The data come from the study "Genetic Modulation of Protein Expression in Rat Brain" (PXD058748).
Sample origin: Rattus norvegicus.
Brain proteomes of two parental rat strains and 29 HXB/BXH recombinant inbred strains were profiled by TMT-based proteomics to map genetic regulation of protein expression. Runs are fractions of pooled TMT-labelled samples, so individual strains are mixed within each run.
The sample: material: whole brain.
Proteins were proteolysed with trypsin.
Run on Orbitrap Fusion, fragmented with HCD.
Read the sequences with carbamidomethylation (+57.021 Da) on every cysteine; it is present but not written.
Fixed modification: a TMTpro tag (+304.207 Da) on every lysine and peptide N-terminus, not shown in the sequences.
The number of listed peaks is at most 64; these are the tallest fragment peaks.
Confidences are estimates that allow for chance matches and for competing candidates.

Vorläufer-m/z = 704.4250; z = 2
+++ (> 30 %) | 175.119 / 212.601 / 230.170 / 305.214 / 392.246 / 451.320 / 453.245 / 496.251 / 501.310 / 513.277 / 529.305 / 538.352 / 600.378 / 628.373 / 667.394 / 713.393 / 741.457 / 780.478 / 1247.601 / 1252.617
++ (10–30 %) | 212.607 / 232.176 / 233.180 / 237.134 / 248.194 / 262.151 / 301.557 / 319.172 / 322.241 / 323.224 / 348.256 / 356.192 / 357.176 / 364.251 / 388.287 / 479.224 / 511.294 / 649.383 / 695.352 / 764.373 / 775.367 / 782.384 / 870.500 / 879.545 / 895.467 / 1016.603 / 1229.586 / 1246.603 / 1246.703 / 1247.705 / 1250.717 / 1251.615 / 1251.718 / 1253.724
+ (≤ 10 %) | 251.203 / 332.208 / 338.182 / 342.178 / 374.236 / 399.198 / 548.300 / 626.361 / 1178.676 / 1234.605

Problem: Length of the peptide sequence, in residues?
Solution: It contains 7 residues.

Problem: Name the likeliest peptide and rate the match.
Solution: SHVIESK (99%)

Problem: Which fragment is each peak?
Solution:
ion	m/z
internal HV	237.134
whole tag	305.214
a1	364.251
b1	392.246
y1	451.320
a2	501.310
b2-H2O	511.294
b2	529.305
y2	538.352
a3	600.378
b3	628.373
y3-H2O	649.383
y3	667.394
b4	741.457
y4	780.478
b5	870.500
y5	879.545
y6	1016.603